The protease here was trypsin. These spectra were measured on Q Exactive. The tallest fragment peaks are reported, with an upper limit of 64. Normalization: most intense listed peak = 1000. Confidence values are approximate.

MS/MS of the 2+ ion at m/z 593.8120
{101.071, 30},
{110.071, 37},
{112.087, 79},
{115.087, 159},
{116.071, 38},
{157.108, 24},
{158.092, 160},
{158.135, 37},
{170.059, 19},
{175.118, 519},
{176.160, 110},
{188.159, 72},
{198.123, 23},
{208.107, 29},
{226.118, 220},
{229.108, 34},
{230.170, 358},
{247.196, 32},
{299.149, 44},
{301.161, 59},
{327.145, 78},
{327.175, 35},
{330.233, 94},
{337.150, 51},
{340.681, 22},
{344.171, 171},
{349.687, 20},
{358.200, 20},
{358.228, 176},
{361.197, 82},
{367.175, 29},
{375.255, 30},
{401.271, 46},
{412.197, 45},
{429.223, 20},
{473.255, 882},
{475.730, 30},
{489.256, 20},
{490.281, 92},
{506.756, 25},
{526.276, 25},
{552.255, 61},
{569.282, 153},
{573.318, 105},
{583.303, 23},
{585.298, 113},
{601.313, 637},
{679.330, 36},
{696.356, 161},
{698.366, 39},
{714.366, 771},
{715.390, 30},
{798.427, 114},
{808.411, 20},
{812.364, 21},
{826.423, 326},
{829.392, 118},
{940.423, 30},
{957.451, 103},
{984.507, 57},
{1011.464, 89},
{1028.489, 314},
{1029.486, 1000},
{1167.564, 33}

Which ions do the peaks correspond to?
- y1+ +R, 175.118
- y2+ +W, 361.197
- y3+ +Q, 489.256
- y5+ +QP, 714.366
- y6+ +D, 829.392
- b1+ +[TMT6plex]-Q, 358.228
- b2+ +D, 473.255
- b3+ +Q, 601.313
- b4+ +P, 698.366
- b5+ +Q, 826.423
- y1-H2O+, 157.108
- y1-NH3+, 158.092
- y2-NH3+, 344.171
- y4-NH3+, 569.282
- y6-NH3+, 812.364
- b3-H2O+, 583.303
- b5-H2O+, 808.411
- a1+, 330.233
- a3+, 573.318
- a5+, 798.427
- prec-NH3++, 585.298
- int QP-CO, 198.123
- int QP, 226.118
- int PQW, 412.197
- immonium Q, 101.071
- immonium R-NH3, 112.087
- cleaved tag, 230.170

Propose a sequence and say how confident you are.
[TMT6plex]-QDQPQWR, 0.99